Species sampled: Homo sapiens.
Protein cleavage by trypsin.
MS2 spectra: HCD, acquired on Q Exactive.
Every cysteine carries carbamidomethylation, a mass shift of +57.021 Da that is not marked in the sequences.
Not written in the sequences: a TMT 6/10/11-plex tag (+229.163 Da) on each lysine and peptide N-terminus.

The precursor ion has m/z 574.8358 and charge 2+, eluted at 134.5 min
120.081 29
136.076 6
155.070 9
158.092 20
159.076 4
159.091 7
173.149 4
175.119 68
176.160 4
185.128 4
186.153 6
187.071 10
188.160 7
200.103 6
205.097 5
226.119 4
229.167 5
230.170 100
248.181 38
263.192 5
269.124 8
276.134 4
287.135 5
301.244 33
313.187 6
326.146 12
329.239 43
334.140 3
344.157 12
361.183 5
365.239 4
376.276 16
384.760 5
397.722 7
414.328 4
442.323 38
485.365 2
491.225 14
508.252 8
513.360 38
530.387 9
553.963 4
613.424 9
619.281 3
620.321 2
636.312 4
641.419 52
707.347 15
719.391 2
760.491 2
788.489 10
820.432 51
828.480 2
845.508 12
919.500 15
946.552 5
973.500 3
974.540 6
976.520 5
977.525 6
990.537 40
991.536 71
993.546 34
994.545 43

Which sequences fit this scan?
VLAQFGER (high, 99%)

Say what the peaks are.
ion	m/z
F immonium	120.081
y1-NH3	158.092
internal GE-CO	159.076
y1	175.119
internal LA	185.128
internal GE	187.071
internal AQ	200.103
internal FG	205.097
whole tag	230.170
internal QF	276.134
y2-NH3	287.135
a1	301.244
internal LAQ	313.187
b1	329.239
internal FGE	334.140
y3-NH3	344.157
y3	361.183
a2	414.328
b2	442.323
a3	485.365
y4-NH3	491.225
y4	508.252
b3	513.360
a4	613.424
y5-NH3	619.281
y5	636.312
b4	641.419
y6	707.347
a5	760.491
b5	788.489
y7	820.432
b6-NH3	828.480
b6	845.508